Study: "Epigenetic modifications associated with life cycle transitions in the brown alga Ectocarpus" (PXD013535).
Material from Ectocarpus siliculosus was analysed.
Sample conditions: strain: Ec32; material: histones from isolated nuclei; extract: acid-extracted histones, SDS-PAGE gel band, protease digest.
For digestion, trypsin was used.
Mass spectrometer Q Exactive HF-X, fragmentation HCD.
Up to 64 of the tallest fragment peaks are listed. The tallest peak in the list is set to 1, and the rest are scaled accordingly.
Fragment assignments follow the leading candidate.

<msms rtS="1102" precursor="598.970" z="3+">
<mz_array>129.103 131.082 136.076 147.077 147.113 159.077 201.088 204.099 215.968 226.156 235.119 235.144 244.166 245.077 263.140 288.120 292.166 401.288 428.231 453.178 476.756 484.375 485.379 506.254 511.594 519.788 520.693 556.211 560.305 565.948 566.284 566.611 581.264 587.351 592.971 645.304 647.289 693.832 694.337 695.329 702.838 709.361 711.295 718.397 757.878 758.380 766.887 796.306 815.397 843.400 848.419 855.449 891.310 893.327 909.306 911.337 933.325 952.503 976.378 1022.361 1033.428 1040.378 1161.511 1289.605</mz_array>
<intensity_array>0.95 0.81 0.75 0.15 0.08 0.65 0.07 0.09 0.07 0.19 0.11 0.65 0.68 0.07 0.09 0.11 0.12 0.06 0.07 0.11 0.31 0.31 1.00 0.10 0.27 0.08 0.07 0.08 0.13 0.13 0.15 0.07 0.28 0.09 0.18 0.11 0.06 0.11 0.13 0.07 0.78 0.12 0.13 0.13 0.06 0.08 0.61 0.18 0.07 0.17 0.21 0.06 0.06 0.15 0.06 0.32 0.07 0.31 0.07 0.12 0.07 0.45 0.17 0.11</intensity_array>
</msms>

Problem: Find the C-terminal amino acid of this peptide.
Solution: The residue is lysine (K).

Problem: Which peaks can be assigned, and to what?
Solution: y1 147.113; y2 244.166; y5 587.351; y6 718.397; y7 855.449; y7 2+ 428.231; y8 952.503; y8 2+ 476.756; y12 2+ 702.838; y13 2+ 766.887; y13 3+ 511.594; y14 2+ 848.419; y14 3+ 565.948; b2 263.140; b7 843.400; y1-H2O 129.103; y2-H2O 226.156; y12-H2O 2+ 693.832; y13-H2O 2+ 757.878; y13-NH3 2+ 758.380; a2 235.144; parent-H2O 3+ 592.971; immonium Y 136.076; y14 3+ iso1 566.284; y12-H2O 2+ iso1 694.337

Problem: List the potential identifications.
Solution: VYKGEEHPHMSQKPK, confident, 99%